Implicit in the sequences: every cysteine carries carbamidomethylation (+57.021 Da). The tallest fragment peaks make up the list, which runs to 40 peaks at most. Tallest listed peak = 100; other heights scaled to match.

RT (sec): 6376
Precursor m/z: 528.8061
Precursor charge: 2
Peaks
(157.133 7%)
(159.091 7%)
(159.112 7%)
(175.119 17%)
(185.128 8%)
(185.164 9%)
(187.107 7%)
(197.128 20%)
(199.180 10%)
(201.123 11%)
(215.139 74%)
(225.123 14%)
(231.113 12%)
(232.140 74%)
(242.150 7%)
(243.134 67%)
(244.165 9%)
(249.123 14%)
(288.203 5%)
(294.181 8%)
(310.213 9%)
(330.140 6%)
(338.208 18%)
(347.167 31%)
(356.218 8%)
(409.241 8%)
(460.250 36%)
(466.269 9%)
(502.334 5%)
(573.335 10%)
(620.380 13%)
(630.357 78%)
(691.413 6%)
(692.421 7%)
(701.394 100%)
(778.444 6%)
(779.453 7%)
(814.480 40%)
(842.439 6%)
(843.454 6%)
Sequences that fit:
1. ELIAGIIN(+0.98)GR (0.99)
Elemental formula: C46H81N13O15
Calculated mass: 1055.5975 Da
Error: +0.1 ppm
Share of listed intensity explained: 77%
Bond coverage: 8 of 9
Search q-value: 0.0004
Protein match: 5-methyltetrahydropteroyltriglutamate--homocysteine methyltransferase (metE, O67606)
Protein positions: 289-298
Protein's organism: Aquifex aeolicus
Order not fixed by the main ion series: E1-L2
Assigned peaks: y1 (175.12) | y2 (232.14) | y3 (347.17) | y4 (460.25) | y5 (573.34) | y6 (630.36) | y7 (701.39) | y8 (814.48) | b2 (243.13) | b3 (356.22) | y3-NH3 (330.14) | b2-H2O (225.12) | b3-H2O (338.21) | b4-H2O (409.24) | b5-H2O (466.27) | a2 (215.14) | int IA-CO (157.13) | int IA (185.13) | int IAG (242.15)

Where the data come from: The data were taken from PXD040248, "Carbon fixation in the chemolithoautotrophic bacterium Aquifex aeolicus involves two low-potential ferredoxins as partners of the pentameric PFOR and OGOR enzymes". Sample origin: Aquifex aeolicus. Sample conditions: strain: VF5; material: cells; medium: SME mineral medium with thiosulfate under H2/CO2; time: late exponential phase; extract: total protein extract (5% SDS), S-Trap digestion. Digestion: trypsin. Acquisition details: instrument Q Exactive, fragmentation HCD.